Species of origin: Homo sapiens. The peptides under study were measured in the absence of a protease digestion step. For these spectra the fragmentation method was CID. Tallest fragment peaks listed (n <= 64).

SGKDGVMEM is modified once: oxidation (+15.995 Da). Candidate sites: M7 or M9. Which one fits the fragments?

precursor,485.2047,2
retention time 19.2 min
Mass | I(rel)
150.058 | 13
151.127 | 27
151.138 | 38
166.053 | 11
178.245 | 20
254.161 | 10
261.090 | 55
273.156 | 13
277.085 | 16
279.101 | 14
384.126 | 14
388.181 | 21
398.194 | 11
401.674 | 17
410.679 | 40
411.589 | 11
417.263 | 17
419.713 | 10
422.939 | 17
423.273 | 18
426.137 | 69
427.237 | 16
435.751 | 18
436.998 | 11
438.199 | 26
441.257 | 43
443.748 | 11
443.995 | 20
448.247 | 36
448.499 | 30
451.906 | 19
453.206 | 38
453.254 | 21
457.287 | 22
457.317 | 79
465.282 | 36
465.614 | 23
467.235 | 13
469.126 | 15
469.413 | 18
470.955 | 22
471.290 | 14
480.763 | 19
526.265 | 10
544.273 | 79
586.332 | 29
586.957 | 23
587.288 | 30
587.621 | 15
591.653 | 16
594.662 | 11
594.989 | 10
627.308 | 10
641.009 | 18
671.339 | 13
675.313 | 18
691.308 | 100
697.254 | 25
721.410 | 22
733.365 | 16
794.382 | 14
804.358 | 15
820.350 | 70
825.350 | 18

The evidence from b8++ at 410.679, b7+ at 691.308 and b8+ at 820.350 fits M7 and not M9. Modification site M7, peptide SGKDGVM[Oxidation]EM.

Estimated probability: 0.99
Marked peaks: [(150.058, "y1+"), (261.090, "y2-H2O+"), (273.156, "b3+"), (279.101, "y2+"), (388.181, "b4+"), (401.674, "b8-H2O++"), (410.679, "b8++"), (426.137, "y3+"), (453.206, "parent-CH4SO++"), (526.265, "b6-H2O+"), (544.273, "b6+"), (627.308, "b7-CH4SO+"), (691.308, "b7+"), (697.254, "y6+"), (820.350, "b8+"), (825.350, "y7+")]